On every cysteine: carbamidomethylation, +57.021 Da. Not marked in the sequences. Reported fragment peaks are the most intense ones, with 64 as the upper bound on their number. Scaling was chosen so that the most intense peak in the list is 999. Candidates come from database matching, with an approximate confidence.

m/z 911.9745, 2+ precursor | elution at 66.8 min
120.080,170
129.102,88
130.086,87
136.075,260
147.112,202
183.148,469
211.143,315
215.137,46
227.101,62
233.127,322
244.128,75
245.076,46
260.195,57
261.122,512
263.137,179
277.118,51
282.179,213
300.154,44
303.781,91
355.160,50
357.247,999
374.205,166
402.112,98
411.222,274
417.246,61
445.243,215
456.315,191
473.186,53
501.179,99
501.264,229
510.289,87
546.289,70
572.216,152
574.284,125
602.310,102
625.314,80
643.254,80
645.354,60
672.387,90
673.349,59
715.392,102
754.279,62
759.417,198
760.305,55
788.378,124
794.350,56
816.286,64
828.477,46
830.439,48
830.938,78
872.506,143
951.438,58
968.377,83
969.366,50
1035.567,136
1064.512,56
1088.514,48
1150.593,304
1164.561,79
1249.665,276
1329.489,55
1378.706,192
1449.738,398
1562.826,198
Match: YPIAEVDYLSSEVPIK
Reliability: almost certain
Molecular formula: C85H131N17O27 | Error: -3.1 ppm | Matched intensity: 76% | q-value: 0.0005 | Source protein: Uncharacterized protein LOC116288218 (LOC116288218, A0A6P8H609) | Location: 261-276 | Precursor neutral mass: 1821.934 Da
Labelled peaks:
120.080,170 "unknown"
129.102,88 "y1-H2O"
130.086,87 "y1-NH3"
136.075,260 "imm Y"
147.112,202 "y1"
183.148,469 "int PI-CO"
211.143,315 "int PI"
215.137,46 "unknown"
227.101,62 "unknown"
233.127,322 "a2"
244.128,75 "unknown"
245.076,46 "unknown"
260.195,57 "y2"
261.122,512 "b2"
263.137,179 "unknown"
277.118,51 "unknown"
282.179,213 "int PIA"
300.154,44 "int AEV"
303.781,91 "unknown"
355.160,50 "unknown"
357.247,999 "y3"
374.205,166 "b3"
402.112,98 "unknown"
411.222,274 "int PIAE"
417.246,61 "a4"
445.243,215 "b4"
456.315,191 "y4"
473.186,53 "unknown"
501.179,99 "unknown"
501.264,229 "unknown"
510.289,87 "int PIAEV"
546.289,70 "a5"
572.216,152 "unknown"
574.284,125 "b5"
602.310,102 "unknown"
625.314,80 "int PIAEVD"
643.254,80 "unknown"
645.354,60 "a6"
672.387,90 "y6"
673.349,59 "b6"
715.392,102 "unknown"
754.279,62 "unknown"
759.417,198 "y7"
760.305,55 "unknown"
788.378,124 "b7"
794.350,56 "unknown"
816.286,64 "unknown"
828.477,46 "unknown"
830.439,48 "y15(2+)"
830.938,78 "y15(2+)+i"
872.506,143 "y8"
951.438,58 "b8"
968.377,83 "unknown"
969.366,50 "unknown"
1035.567,136 "y9"
1064.512,56 "b9"
1088.514,48 "unknown"
1150.593,304 "y10"
1164.561,79 "unknown"
1249.665,276 "y11"
1329.489,55 "unknown"
1378.706,192 "y12"
1449.738,398 "y13"
1562.826,198 "y14"

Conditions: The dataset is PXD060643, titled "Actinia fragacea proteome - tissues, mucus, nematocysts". Sample source (organism): Actinia fragacea. Sample conditions: extract: SDT buffer protein extract, trypsin digest. The enzyme used for digestion was trypsin. Mass spectrometer: Q Exactive HF. Fragmentation method: HCD.